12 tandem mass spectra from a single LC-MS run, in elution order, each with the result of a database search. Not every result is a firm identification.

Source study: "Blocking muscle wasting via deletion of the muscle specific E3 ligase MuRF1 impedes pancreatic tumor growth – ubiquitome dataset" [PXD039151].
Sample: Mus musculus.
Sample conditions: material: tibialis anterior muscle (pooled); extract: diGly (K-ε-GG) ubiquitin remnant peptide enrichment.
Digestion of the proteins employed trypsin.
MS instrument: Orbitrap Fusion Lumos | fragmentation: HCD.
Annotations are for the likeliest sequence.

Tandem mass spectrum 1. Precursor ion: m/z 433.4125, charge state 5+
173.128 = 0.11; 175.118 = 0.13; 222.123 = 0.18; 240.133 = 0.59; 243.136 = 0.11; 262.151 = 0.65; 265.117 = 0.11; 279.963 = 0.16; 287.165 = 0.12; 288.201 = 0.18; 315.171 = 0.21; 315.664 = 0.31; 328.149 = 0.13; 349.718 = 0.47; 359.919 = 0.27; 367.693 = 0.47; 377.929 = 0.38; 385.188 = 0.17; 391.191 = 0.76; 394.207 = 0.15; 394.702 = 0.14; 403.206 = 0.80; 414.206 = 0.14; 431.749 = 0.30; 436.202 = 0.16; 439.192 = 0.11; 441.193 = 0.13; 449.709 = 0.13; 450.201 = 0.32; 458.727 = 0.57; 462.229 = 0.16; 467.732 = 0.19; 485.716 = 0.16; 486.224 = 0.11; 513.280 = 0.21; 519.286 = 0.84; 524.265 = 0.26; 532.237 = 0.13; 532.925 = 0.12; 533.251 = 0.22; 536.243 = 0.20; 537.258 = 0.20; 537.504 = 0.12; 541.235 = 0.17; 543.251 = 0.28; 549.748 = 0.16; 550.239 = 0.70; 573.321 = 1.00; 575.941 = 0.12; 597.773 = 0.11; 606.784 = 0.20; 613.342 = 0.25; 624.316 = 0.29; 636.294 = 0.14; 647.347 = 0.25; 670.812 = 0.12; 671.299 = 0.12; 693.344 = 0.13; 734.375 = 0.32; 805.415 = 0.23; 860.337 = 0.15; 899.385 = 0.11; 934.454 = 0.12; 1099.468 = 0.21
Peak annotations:
mz,ion
175.118,y1
240.133,b2-NH3
262.151,y2
315.171,y5-H2O(2+)
315.664,y5-NH3(2+)
367.693,y6(2+)
391.191,y3
394.207,y7-H2O(2+)
394.702,y7-NH3(2+)
403.206,y7(2+)
439.192,int. ETHA
449.709,b7-H2O(2+)
450.201,b7-NH3(2+)
458.727,y8-H2O(2+)
462.229,y12(3+)
467.732,y8(2+)
485.716,b8-NH3(2+)
519.286,y4
524.265,y9(2+)
532.237,b4-NH3
549.748,b9-H2O(2+)
550.239,b9-NH3(2+)
606.784,b10-NH3(2+)
624.316,y11(2+)
636.294,y16(3+)
647.347,y5
670.812,b11-H2O(2+)
671.299,b11-NH3(2+)
734.375,y6
805.415,y7
899.385,b7-NH3
934.454,y8
1099.468,b9-NH3
Peptide: QKYEETHAELEASQKESR
Estimated probability: 99%
Source protein: Myosin-1 (Myh1, Q5SX40)
Location: 1465-1482
Organism: Mus musculus

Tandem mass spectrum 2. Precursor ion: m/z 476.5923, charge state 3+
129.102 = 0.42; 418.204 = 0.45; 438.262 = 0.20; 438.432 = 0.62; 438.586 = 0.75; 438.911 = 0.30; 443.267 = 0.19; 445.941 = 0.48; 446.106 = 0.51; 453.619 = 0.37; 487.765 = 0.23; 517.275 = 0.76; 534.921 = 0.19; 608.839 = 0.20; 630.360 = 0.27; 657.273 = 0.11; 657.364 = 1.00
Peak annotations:
mz,ion
418.204,y3
487.765,y8(2+)
517.275,y4
608.839,y9(2+)
630.360,y5
657.364,y10(2+)
Peptide: NPK(gg)TDKLVNER
Estimated probability: 85%
Next best: NPKTDK(gg)LVNER (15%)
Source protein: Sodium/potassium-transporting ATPase subunit alpha-1 (Atp1a1, Q8VDN2)
Location: 838-848
Organism: Mus musculus

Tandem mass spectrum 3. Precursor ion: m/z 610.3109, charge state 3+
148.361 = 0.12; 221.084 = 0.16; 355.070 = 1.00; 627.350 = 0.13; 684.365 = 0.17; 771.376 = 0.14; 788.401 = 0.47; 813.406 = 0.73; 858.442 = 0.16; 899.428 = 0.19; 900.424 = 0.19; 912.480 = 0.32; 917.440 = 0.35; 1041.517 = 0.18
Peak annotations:
mz,ion
627.350,b5
684.365,b6
771.376,y5-NH3
788.401,y5
813.406,b7
899.428,y6-H2O
900.424,y6-H2O iso1
912.480,b8
917.440,y6
1041.517,b9
Peptide: VRELEGEVENEQK(gg)R
Estimated probability: 90%

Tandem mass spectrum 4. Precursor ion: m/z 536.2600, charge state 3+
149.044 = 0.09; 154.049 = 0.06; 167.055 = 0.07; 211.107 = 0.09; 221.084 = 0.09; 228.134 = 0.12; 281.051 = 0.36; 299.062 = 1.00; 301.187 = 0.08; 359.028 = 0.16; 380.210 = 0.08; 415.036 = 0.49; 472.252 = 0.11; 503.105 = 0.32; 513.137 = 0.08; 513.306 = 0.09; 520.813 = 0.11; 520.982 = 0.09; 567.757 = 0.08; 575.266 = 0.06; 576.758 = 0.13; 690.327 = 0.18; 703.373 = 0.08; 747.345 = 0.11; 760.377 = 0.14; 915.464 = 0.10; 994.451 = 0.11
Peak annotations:
mz,ion
211.107,b2-NH3
228.134,b2
301.187,y3
567.757,y10-H2O(2+)
576.758,y10(2+)
690.327,y13(2+)
747.345,y14(2+)
760.377,y6
994.451,y8
Peptide: LNGGLGTSM(ox)GC(cam)K(gg)GPK
Estimated probability: 90%
Source protein: UTP--glucose-1-phosphate uridylyltransferase (Ugp2, Q91ZJ5)
Location: 113-127
Organism: Mus musculus

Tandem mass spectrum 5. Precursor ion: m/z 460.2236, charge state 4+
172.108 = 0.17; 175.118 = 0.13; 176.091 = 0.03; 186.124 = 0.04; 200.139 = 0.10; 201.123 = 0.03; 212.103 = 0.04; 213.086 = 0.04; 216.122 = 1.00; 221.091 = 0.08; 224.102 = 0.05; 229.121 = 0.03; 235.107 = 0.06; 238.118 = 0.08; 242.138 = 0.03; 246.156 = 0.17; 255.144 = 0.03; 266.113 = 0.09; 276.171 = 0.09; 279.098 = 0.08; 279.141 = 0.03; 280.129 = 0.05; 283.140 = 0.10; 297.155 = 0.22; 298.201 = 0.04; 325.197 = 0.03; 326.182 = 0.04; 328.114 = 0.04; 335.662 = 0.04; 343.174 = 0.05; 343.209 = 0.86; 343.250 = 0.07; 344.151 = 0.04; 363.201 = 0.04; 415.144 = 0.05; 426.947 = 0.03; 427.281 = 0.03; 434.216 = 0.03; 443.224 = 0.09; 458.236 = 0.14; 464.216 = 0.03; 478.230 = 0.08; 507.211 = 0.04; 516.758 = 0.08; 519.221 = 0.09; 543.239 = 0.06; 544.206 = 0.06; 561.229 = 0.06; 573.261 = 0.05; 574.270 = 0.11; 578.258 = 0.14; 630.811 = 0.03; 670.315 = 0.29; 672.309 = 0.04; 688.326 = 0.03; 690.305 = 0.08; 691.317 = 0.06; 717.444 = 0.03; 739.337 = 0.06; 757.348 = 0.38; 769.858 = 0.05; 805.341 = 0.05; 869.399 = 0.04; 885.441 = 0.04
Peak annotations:
mz,ion
172.108,y3(2+)
175.118,y1
186.124,int. GK
213.086,int. PD
246.156,y2
276.171,int. FK
279.098,int. YD
283.140,b3-NH3
325.197,y3-H2O
326.182,y3-NH3
328.114,int. PDD
335.662,y6(2+)
343.209,y3
363.201,int. FKS
415.144,int. SPDD
434.216,y8-H2O(2+)
443.224,y8(2+)
458.236,y4
464.216,int. GKYD
478.230,int. DFKS
507.211,int. YDLD
516.758,y9(2+)
561.229,b5-NH3
573.261,y5
574.270,y10(2+)
578.258,b5
630.811,y11(2+)
670.315,y6
688.326,y12(2+)
739.337,y7-H2O
757.348,y7
769.858,y13(2+)
885.441,y8
Peptide: NGKYDLDFKSPDDPAR
Estimated probability: 99%
Source protein: Beta-enolase (Eno3, P21550)
Location: 254-269
Organism: Mus musculus

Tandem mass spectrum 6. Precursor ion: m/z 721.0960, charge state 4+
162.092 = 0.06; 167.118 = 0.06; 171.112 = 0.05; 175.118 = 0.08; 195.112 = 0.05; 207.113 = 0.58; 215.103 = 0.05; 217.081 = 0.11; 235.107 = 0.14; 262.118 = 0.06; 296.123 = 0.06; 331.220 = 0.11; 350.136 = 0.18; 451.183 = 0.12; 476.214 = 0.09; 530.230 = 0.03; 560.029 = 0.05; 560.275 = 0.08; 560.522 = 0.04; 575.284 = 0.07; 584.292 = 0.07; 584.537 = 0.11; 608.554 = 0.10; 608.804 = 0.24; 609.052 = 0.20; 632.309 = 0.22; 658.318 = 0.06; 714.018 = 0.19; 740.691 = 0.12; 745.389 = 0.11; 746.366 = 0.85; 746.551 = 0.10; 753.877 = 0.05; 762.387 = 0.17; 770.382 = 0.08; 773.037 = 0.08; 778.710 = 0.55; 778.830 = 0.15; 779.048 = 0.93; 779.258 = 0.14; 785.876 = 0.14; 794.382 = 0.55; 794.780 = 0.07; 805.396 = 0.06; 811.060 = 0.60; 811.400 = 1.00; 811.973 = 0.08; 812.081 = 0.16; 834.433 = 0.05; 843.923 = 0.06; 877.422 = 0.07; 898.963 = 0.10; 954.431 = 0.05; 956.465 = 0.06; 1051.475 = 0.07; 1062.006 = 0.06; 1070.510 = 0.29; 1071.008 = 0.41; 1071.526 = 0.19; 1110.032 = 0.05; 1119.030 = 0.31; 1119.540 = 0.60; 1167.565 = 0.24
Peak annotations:
mz,ion
175.118,y1
207.113,a2
235.107,b2
331.220,y2
350.136,b3
451.183,b4
530.230,b5-H2O
714.018,y17(3+)
746.366,y18(3+)
770.382,y12(2+)
778.710,y19(3+)
779.048,y19(3+) iso1
811.060,y20(3+)
811.400,y20(3+) iso1
834.433,y13(2+)
898.963,y14(2+)
956.465,y15(2+)
1062.006,y17-NH3(2+)
1070.510,y17(2+)
1071.008,y17(2+) iso1
1110.032,y18-H2O(2+)
1119.030,y18(2+)
1119.540,y18(2+) iso1
1167.565,y19(2+)
Peptide: SFDTPPPPMDEKHNYYTSISKDRR
Estimated probability: 99%
Source protein: Phosphoglycerate mutase 2 (Pgam2, O70250)
Location: 118-141
Organism: Mus musculus

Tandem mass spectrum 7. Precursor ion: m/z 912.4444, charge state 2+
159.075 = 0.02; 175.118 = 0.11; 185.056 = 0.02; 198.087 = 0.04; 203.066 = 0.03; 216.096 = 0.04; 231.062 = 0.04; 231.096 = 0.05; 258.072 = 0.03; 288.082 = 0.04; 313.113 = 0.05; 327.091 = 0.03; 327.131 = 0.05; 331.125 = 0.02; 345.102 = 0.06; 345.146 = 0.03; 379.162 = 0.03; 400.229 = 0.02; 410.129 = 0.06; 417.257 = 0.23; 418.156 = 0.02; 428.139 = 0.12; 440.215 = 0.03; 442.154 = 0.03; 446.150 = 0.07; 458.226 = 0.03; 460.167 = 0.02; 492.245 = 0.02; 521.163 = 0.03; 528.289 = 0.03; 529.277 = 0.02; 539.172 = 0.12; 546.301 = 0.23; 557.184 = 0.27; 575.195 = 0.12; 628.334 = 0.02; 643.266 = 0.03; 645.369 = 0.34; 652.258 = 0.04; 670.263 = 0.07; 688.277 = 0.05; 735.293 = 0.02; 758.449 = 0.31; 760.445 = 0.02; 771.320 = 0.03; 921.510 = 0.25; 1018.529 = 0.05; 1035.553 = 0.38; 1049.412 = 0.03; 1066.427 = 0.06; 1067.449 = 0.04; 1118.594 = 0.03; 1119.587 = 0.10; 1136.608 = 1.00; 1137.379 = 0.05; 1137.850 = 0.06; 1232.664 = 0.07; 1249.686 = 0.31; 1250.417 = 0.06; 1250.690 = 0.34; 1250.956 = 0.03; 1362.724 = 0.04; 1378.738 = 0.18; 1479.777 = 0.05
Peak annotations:
mz,ion
159.075,int. GT
175.118,y1
198.087,int. TN-H2O
203.066,a2
216.096,int. TN
231.062,b2
231.096,int. TE
288.082,b3
327.091,b4-H2O
331.125,int. DGGT
345.102,b4
379.162,int. TNY
400.229,y2-NH3
417.257,y2
418.156,a5
428.139,b5-H2O
446.150,b5
458.226,int. EITN
492.245,int. ITNY
528.289,y3-H2O
529.277,y3-NH3
546.301,y3
557.184,b6-H2O
575.195,b6
628.334,y4-NH3
645.369,y4
670.263,b7-H2O
688.277,b7
758.449,y5
771.320,b8-H2O
921.510,y6
1018.529,y7-NH3
1035.553,y7
1049.412,b10-NH3
1066.427,b10
1118.594,y8-H2O
1119.587,y8-NH3
1136.608,y8
1232.664,y9-NH3
1249.686,y9
1250.690,y9 iso1
1378.738,y10
1479.777,y11
Peptide: DDGGTEITNYIVEK(gg)R
Estimated probability: 99%
Source protein: Titin (Ttn, A2ASS6)
Location: 30556-30570
Organism: Mus musculus

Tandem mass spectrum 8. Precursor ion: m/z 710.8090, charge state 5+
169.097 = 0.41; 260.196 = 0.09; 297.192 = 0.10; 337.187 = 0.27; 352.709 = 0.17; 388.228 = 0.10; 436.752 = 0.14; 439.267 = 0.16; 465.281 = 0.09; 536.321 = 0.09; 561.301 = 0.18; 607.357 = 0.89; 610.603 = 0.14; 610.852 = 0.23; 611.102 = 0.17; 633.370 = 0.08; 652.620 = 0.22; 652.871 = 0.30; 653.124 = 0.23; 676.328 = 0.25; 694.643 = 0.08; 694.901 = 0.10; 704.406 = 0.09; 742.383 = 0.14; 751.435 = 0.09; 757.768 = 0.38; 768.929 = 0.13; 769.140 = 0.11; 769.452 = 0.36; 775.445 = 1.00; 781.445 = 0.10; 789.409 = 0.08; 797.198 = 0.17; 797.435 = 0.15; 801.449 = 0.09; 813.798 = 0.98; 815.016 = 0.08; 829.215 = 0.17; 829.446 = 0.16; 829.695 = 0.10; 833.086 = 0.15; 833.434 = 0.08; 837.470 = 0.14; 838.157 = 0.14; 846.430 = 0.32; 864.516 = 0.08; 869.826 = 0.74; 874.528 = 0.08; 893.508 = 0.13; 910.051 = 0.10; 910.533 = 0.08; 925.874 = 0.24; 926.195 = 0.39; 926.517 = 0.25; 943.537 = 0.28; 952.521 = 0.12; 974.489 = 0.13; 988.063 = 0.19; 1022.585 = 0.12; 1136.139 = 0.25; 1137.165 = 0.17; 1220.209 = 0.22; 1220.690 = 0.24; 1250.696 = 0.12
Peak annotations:
mz,ion
169.097,int. PA
297.192,b3
337.187,int. APAP
352.709,b8(2+)
388.228,b9(2+)
436.752,b10(2+)
439.267,b5
465.281,int. PAPAK
536.321,b6
607.357,b7
704.406,b8
751.435,y6
757.768,y20(3+)
775.445,b9
781.445,y21(3+)
813.798,y22(3+)
837.470,y23(3+)
864.516,y7
869.826,y24(3+)
893.508,y25(3+)
925.874,y26(3+)
926.517,b11-NH3
943.537,b11
988.063,y17(2+)
1022.585,y9
1136.139,y20(2+)
1220.209,y22(2+)
1250.696,y11
Peptide: KPAAAPAPAPAPAPAPAKPKEEKIDLSAIKIEFSK
Estimated probability: 99%
Source protein: Myosin light chain 1/3, skeletal muscle isoform (Myl1, P05977)
Location: 9-43
Organism: Mus musculus

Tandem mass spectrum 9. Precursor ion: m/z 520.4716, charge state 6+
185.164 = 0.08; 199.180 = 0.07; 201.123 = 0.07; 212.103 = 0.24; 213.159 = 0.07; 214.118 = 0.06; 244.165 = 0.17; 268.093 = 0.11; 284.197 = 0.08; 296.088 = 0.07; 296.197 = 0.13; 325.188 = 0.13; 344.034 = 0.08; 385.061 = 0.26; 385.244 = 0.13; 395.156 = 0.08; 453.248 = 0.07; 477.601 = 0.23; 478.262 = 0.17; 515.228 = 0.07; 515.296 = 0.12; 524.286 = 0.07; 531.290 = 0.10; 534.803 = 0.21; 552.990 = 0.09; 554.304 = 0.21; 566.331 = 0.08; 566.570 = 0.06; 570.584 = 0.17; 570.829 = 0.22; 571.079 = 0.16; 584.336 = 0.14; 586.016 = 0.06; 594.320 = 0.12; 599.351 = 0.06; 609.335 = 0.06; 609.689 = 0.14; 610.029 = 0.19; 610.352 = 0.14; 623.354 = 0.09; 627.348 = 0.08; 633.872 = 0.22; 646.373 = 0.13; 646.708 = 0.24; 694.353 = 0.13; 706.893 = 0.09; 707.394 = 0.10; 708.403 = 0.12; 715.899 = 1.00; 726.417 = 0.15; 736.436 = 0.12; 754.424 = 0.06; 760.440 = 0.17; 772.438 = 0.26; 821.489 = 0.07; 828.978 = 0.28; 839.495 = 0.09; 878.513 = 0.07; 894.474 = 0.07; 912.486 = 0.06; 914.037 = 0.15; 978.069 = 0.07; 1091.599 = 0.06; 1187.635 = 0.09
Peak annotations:
mz,ion
185.164,int. VL-CO
201.123,b2
212.103,int. PN
213.159,int. VL
214.118,int. GGV
244.165,y2
284.197,int. AVL
296.197,b3-H2O
325.188,int. LPN
385.244,b4
453.248,int. PNIQ
477.601,y11(3+)
515.296,y12(3+)
524.286,int. PNIQA
552.990,y13(3+)
586.016,y14(3+)
599.351,a7
609.335,b7-H2O
609.689,y15(3+)
610.029,y15(3+) iso1
623.354,int. PNIQAV
627.348,b7
646.373,y5
706.893,y11-H2O(2+)
707.394,y11-NH3(2+)
708.403,b8-H2O
715.899,y11(2+)
726.417,b8
760.440,y19(3+)
772.438,y12(2+)
821.489,b9-H2O
828.978,y13(2+)
839.495,b9
878.513,y14(2+)
914.037,y15(2+)
978.069,y16(2+)
1091.599,y9
Peptide: VTIAQGGVLPNIQAVLLPK(gg)KTESHHKPK
Estimated probability: 65%
Next best: VTIAQGGVLPNIQAVLLPKKTESHHK(gg)PK (30%); VTIAQGGVLPNIQAVLLPKK(gg)TESHHKPK (5%)

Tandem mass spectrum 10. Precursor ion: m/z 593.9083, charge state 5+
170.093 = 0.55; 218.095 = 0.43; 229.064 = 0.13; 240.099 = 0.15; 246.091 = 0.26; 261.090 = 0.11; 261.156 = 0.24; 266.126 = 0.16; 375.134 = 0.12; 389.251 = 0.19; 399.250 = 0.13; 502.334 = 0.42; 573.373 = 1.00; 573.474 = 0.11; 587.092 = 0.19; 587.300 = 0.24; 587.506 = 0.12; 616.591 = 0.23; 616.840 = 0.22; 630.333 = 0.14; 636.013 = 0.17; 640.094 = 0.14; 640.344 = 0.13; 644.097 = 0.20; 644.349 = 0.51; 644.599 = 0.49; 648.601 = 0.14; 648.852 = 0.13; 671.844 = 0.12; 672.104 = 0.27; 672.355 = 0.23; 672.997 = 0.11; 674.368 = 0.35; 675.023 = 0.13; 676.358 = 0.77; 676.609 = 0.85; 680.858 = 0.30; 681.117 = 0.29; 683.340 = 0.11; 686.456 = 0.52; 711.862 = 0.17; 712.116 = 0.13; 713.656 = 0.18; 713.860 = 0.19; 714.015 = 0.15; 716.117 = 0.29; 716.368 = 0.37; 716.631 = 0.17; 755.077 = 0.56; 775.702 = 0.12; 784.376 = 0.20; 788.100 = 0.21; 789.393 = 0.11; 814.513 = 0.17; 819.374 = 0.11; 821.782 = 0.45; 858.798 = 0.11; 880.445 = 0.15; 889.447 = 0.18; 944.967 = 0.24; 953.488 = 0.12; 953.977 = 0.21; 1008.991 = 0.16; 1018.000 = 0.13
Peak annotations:
mz,ion
218.095,a2
229.064,b2-NH3
246.091,b2
261.156,y3
375.134,b3
389.251,y4
399.250,y8-NH3(2+)
502.334,y5
573.373,y6
674.368,y18(3+)
686.456,y7
755.077,y19(3+)
788.100,y20(3+)
814.513,y8
821.782,y21(3+)
Peptide: NMEQTVK(gg)DLQHRLDEAEQLALKGGK
Estimated probability: 99%

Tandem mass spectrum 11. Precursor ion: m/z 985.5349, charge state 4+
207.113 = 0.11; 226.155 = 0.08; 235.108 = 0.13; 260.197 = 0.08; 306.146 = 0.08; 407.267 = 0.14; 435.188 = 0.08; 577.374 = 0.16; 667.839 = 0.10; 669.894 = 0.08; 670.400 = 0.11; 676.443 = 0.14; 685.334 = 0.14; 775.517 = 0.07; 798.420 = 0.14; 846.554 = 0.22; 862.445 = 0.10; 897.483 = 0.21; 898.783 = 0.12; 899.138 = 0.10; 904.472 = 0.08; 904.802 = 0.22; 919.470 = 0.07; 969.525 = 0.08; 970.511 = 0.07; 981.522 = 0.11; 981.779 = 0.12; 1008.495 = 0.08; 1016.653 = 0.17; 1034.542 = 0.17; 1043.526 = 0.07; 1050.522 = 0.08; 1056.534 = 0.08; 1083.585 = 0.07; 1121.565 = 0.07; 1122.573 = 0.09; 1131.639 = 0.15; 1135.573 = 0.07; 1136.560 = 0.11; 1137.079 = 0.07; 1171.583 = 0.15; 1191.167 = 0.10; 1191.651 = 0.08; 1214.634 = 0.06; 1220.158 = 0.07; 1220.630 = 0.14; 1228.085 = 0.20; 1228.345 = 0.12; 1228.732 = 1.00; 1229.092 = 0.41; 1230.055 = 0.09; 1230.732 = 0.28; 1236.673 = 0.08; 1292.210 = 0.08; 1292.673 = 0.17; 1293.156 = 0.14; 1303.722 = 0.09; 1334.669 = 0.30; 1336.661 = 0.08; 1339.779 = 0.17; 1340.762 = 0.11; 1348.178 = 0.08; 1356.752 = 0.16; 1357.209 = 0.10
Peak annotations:
mz,ion
207.113,a2
226.155,int. PK
235.108,b2
260.197,y2
306.146,b3
407.267,y3
435.188,b4
577.374,y5
667.839,b11(2+)
669.894,y13-H2O(2+)
670.400,y13-H2O(2+) iso1
676.443,y6
685.334,b6
775.517,y7
798.420,b7
846.554,y8
897.483,b8
904.472,b23(3+)
904.802,b23(3+) iso1
1016.653,y10
1034.542,b9
1171.583,b20(2+)
1220.630,b10
1228.732,y12
1334.669,b11
1339.779,y13-NH3
Peptide: YAAELHLVHWNPKYNTFGEALKQPDGIAVVGIFLK
Estimated probability: 90%
Source protein: Carbonic anhydrase 3 (Ca3, P16015)
Location: 114-148
Organism: Mus musculus

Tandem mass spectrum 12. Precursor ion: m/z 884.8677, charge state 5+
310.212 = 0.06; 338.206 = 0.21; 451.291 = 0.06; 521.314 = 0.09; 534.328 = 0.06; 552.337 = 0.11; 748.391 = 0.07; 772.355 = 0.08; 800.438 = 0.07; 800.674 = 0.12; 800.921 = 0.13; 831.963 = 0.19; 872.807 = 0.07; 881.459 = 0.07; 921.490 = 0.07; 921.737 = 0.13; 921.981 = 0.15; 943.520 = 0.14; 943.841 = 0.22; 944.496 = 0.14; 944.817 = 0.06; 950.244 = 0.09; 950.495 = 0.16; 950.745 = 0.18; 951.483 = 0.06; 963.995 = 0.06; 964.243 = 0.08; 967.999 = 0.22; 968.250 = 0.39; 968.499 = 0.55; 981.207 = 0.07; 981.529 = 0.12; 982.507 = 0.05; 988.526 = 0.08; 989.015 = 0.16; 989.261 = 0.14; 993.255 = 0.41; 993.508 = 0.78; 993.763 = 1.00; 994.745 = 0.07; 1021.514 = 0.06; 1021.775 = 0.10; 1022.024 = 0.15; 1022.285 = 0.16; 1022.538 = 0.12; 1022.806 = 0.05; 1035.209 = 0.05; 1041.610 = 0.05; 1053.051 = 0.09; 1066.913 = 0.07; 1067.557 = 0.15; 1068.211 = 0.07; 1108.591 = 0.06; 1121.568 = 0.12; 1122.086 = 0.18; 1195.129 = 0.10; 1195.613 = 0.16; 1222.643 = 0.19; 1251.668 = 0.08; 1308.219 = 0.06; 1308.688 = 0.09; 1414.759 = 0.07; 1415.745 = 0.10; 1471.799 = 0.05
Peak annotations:
mz,ion
310.212,a3
338.206,b3
451.291,b4
521.314,y9(2+)
534.328,b5-H2O
552.337,b5
881.459,y15(2+)
943.520,y25(3+)
951.483,b18-NH3(2+)
981.207,y26(3+)
988.526,y17(2+)
1041.610,y9
1053.051,y18(2+)
1066.913,y28(3+)
1108.591,b10
1121.568,y19(2+)
1195.129,y20(2+)
1222.643,b11
1251.668,y21(2+)
1308.219,y22(2+)
1414.759,y25(2+)
Peptide: (pyro)-QLLLTADDRVNPC(cam)IGGVILFHETLYQKADDGRPFPQVIK
Estimated probability: 90%
Source protein: Fructose-bisphosphate aldolase A (Aldoa, P05064)
Location: 61-99
Organism: Mus musculus